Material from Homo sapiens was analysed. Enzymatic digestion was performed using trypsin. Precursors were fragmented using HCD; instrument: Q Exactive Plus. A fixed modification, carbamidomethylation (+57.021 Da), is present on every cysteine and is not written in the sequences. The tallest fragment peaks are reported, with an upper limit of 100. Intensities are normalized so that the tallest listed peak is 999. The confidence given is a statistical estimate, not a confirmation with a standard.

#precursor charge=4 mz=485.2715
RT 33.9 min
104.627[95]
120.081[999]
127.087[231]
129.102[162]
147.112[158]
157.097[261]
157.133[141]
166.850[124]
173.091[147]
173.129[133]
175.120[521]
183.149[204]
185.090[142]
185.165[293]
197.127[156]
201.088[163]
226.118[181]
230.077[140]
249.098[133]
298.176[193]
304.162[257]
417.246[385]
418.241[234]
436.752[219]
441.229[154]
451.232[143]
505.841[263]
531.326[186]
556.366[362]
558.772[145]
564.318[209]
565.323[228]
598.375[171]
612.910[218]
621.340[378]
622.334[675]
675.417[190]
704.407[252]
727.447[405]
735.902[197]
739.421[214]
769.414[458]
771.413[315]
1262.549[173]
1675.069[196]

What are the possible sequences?
SPLVAAM[Oxidation]QHFLPVLKDR
Assignment confidence: 0.99

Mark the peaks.
120.081 = imm F, 157.097 = a2, 175.120 = y1, 185.090 = b2, 298.176 = b3, 418.241 = y3, 531.326 = y4, 727.447 = y6, 735.902 = y12 2+, 739.421 = y13-CH4SO 2+, 771.413 = y13 2+